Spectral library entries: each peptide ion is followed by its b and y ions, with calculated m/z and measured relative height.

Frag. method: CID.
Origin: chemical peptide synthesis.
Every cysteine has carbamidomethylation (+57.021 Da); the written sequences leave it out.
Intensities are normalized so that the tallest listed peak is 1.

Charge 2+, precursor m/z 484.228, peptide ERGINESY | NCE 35
• {182.081, 0.290} "y1"
• {228.632, 0.030} "b4²⁺"
• {269.113, 0.190} "y2"
• {286.151, 0.020} "b2"
• {350.175, 0.020} "b6²⁺"
• {393.691, 0.220} "b7²⁺"
• {398.156, 0.040} "y3"
• {419.706, 0.020} "y7²⁺"
• {456.257, 1.000} "b4"
• {512.199, 0.050} "y4"
• {570.299, 0.060} "b5"
• {682.304, 0.060} "y6"
• {699.342, 0.190} "b6"
• {786.374, 0.380} "b7"
• {838.405, 0.130} "y7"

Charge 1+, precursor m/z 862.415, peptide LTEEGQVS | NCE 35
• {473.224, 0.040} "b4"
• {519.241, 0.040} "y5"
• {530.246, 0.020} "b5"
• {648.284, 0.050} "y6"
• {658.304, 0.260} "b6"
• {757.373, 1.000} "b7"

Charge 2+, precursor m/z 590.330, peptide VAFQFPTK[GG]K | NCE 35
• {171.113, 0.010} "b2"
• {318.181, 0.100} "b3"
• {367.713, 0.010} "y5²⁺"
• {389.251, 0.110} "y2"
• {431.743, 0.030} "y6²⁺"
• {446.240, 0.170} "b4"
• {490.298, 0.070} "y3"
• {505.277, 1.000} "y7²⁺"
• {540.795, 0.170} "y8²⁺"
• {690.361, 0.020} "b6"
• {734.420, 0.850} "y5"
• {791.409, 0.010} "b7"
• {862.478, 0.230} "y6"
• {1009.547, 0.140} "y7"
• {1033.547, 0.100} "b8"
• {1080.584, 0.010} "y8"

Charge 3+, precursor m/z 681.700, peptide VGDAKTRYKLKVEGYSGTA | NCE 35
• {272.124, 0.067} "b3"
• {343.161, 0.033} "b4"
• {510.285, 0.133} "b9²⁺"
• {555.241, 0.067} "y6"
• {566.827, 0.067} "b10²⁺"
• {572.304, 0.067} "b6"
• {630.875, 0.167} "b11²⁺"
• {658.348, 0.167} "y12²⁺"
• {736.399, 0.033} "y13²⁺"
• {744.930, 0.367} "b13²⁺"
• {773.441, 0.133} "b14²⁺"
• {783.352, 0.033} "y8"
• {786.923, 0.100} "y14²⁺"
• {850.970, 0.100} "y15²⁺"
• {854.973, 1.000} "b15²⁺"
• {886.489, 0.167} "y16²⁺"
• {891.468, 0.033} "b8"
• {898.489, 0.833} "b16²⁺"
• {911.447, 0.033} "y9"
• {926.999, 0.967} "b17²⁺"
• {944.002, 0.067} "y17²⁺"
• {972.513, 0.100} "y18²⁺"
• {977.523, 0.367} "b18²⁺"
• {1019.563, 0.033} "b9"
• {1024.531, 0.033} "y10"